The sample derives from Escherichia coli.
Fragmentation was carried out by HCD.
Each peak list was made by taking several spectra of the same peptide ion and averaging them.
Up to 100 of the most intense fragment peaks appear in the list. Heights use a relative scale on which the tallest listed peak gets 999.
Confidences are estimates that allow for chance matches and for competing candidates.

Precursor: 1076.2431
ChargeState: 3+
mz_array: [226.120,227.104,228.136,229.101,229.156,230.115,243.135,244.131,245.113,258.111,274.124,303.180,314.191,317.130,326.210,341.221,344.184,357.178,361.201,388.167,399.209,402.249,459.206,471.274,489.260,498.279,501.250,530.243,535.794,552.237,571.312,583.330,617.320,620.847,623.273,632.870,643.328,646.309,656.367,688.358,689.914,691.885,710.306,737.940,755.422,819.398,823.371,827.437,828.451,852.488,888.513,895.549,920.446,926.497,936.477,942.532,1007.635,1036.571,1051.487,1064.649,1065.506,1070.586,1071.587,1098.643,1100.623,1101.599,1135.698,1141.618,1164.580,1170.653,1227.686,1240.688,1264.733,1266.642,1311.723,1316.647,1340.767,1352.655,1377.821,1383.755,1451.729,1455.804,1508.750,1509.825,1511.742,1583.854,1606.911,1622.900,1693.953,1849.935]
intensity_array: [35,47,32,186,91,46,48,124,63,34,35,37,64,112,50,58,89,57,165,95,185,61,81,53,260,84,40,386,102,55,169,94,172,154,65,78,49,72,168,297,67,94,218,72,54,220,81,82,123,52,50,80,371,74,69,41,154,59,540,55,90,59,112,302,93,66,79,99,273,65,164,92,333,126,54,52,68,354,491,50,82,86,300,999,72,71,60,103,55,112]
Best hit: IGIGIAQGLALGAELPMIGVSTLMTMAQGAWR
Confidence: 0.99
Elemental formula: C143H240N38O40S3 | Theoretical neutral mass: 3225.7076 Da | From protein: tRNA threonylcarbamoyladenosine biosynthesis protein TsaB (tsaB, P76256) | Organism: Escherichia coli
Annotation: {"1051.487": "y9", "1377.821": "b15", "920.446": "y8", "1352.655": "y12", "1264.733": "b14", "1508.750": "y14", "688.358": "y6", "1164.580": "y10", "489.260": "y4", "819.398": "y7", "399.209": "internal PMIG", "617.320": "y5", "361.201": "y2", "1007.635": "b11", "244.131": "internal GVS", "1849.935": "y17", "388.167": "internal MAQG", "498.279": "internal PMIGV", "1451.729": "y13", "1135.698": "b13", "1070.586": "prec-NH3+++", "341.221": "b4", "1064.649": "b12", "226.120": "internal GVS-H2O", "258.111": "internal GAE", "228.136": "internal GIG"}